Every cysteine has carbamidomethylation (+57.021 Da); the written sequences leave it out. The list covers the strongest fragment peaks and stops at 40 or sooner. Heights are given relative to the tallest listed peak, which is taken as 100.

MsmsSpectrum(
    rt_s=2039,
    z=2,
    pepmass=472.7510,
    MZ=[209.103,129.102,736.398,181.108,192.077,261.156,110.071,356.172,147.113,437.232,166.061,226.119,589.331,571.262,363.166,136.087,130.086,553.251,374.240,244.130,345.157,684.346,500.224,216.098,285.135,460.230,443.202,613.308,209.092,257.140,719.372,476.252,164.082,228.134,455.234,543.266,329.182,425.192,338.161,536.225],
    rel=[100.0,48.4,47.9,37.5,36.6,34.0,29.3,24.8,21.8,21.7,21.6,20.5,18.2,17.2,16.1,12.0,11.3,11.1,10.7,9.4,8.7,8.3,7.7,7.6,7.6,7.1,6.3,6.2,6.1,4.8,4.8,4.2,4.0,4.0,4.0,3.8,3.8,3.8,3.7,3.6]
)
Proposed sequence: AHFSQINK - 0.99
Modified residues: none
Chemical formula: C42H65N13O12
Calculated monoisotopic mass: 943.4876 Da
Mass error: -0.1 ppm
Matched intensity: 82%
Measured neutral mass: 943.487 Da
Ion assignments: 110.07 = imm(H); 129.10 = y1-18; 130.09 = y1-17; 147.11 = y1; 181.11 = a2; 209.10 = b2; 216.10 = int SQ; 228.13 = int IN; 244.13 = y2-17; 257.14 = int HF-28; 261.16 = y2; 285.14 = int HF; 329.18 = int SQI; 338.16 = b3-18; 345.16 = int FSQ-18; 356.17 = b3; 363.17 = int FSQ; 374.24 = y3; 425.19 = b4-18; 437.23 = y7^2+; 443.20 = b4; 476.25 = int FSQI; 500.22 = int HFSQ; 543.27 = a5; 553.25 = b5-18; 571.26 = b5; 589.33 = y5; 684.35 = b6; 719.37 = y6-17; 736.40 = y6

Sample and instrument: Protease: trypsin. Acquisition details: instrument Orbitrap Exploris 480, fragmentation HCD.